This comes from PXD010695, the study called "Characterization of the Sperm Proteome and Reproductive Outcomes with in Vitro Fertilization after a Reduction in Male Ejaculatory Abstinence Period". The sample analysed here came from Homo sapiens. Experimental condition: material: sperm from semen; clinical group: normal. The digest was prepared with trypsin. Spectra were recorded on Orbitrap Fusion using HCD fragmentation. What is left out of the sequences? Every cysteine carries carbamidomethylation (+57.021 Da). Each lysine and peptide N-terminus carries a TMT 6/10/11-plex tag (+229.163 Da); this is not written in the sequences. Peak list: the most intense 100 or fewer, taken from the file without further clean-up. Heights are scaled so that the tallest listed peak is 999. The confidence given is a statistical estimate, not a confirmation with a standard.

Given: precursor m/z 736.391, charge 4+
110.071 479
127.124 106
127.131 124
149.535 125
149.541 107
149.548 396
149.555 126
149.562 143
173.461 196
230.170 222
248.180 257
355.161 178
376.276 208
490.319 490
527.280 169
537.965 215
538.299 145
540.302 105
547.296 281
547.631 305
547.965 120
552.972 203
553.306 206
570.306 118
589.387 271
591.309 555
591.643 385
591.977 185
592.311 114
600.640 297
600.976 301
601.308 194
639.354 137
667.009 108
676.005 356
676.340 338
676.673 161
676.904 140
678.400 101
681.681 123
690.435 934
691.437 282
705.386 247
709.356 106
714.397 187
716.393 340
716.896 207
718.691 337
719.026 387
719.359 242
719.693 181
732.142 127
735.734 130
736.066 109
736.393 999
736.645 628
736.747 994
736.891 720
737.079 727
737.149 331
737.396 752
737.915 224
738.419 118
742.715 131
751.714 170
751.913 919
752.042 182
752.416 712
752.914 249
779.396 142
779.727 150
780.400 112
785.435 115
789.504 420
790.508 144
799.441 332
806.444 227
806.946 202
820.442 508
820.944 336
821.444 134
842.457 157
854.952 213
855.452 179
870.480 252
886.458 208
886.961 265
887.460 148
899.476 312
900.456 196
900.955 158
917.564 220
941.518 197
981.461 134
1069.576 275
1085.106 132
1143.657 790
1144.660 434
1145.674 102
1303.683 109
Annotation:
- 376.276: y1
- 490.319: y2
- 589.387: y3
- 690.435: y4
- 789.504: y5
- 917.564: y6
- 1143.657: y8
- 1303.683: y9
- 639.354: b10^2+
- 716.393: b12^2+
- 751.913: b13^2+
- 820.442: b14^2+
- 547.296: b14^3+
- 900.456: b15^2+
- 600.640: b15^3+
- 676.005: b17^3+
- 718.691: b18^3+
- 751.714: b19^3+
- 732.142: precursor-NH3^4+
- 736.393: precursor^4+
- 355.161: internal-PEQ
- 110.071: imm(H)
- 230.170: whole tag
- 127.124: reporter ion
- 127.131: reporter ion
- 547.631: b14^3+ isotope
- 547.965: b14^3+ 2nd isotope
- 600.976: b15^3+ isotope
- 601.308: b15^3+ 2nd isotope
- 676.340: b17^3+ isotope
- 676.673: b17^3+ 2nd isotope
- 691.437: y4 isotope
- 716.896: b12^2+ isotope
- 719.026: b18^3+ isotope
- 719.359: b18^3+ 2nd isotope
- 719.693: b18^3+ 3rd isotope
- 736.645: precursor^4+ isotope
- 736.891: precursor^4+ 2nd isotope
- 752.042: b19^3+ isotope
- 752.416: b13^2+ isotope
- 752.914: b13^2+ 2nd isotope
- 790.508: y5 isotope
- 820.944: b14^2+ isotope
- 821.444: b14^2+ 2nd isotope
- 900.955: b15^2+ isotope
- 1144.660: y8 isotope
What it could be:
* APRPLEETPGPGAHCPEQVTVNK [0.90]
PTMs: only the fixed ones | Elemental formula: C122[13C]8H210N34[15N]2O39S | Explained intensity: 56% | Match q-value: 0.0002 | Protein: Protein CIMAP1D (CIMAP1D, Q3SX64)